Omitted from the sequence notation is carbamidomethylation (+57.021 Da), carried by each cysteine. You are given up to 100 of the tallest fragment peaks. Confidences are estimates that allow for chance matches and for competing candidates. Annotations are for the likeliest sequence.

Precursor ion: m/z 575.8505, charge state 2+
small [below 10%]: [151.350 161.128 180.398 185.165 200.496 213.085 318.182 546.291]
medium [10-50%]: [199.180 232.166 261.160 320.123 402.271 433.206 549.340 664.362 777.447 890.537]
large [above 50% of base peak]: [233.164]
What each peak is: none
Putative peptide: no peptide assigned

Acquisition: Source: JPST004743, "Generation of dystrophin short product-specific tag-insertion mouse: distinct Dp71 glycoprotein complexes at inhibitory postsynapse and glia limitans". The specimen is from Mus musculus. The enzyme used for digestion was trypsin. Acquisition details: instrument Q Exactive, fragmentation HCD.